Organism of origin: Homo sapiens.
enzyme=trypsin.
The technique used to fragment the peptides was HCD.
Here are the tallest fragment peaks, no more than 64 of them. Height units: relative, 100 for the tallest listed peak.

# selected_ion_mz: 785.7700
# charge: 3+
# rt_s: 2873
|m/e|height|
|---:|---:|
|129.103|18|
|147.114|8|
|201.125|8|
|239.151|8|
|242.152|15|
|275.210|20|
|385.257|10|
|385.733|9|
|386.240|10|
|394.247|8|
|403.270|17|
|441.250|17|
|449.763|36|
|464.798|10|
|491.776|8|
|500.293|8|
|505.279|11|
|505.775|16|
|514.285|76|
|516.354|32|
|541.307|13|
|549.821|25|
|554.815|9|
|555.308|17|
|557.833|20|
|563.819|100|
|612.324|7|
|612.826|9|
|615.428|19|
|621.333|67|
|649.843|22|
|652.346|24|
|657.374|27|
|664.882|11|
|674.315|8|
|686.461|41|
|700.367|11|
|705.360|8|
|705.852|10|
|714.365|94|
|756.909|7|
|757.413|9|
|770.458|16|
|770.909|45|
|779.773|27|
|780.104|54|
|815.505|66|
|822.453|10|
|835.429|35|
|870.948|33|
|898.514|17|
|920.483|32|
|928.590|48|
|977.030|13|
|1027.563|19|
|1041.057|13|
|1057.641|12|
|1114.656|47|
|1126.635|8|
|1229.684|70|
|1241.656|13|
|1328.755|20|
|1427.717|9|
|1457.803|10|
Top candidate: RKKEDLQEVDGEIEAVLQKK
Confidence: 0.90
PTMs: none; Error: +3.2 ppm; Backbone bonds with an ion: 15 of 19; Protein: Nuclear valosin-containing protein-like (NVL, O15381); Protein positions: 230-249; Taxon: Homo sapiens; Measured neutral mass: 2354.288 Da
Fragment annotation:
129.10	y1-H2O
147.11	y1
242.15	int(LQ)
275.21	y2
385.26	y3-H2O
385.73	b6^2
386.24	y3-NH3
403.27	y3
441.25	b7-NH3^2
449.76	b7^2
464.80	y8^2
505.28	b8-H2O^2
505.78	b8-NH3^2
514.29	b8^2
516.35	y4
554.82	b9-H2O^2
555.31	b9-NH3^2
557.83	y10^2
563.82	b9^2
612.32	b10-H2O^2
612.83	b10-H2O^2 isotope
615.43	y5
621.33	b10^2
649.84	b11^2
657.37	b5
664.88	y12^2
686.46	y6
705.36	b12-H2O^2
705.85	b12-NH3^2
714.37	b12^2
770.46	b6
770.91	b13^2
779.77	p-H2O^3
780.10	p-NH3^3
815.51	y7
835.43	b14^2
870.95	b15^2
898.51	b7
920.48	b16^2
928.59	y8
977.03	b17^2
1027.56	b8
1041.06	b18^2
1057.64	y9
1114.66	y10
1126.64	b9
1229.68	y11
1241.66	b10
1328.76	y12
1427.72	b12
1457.80	y13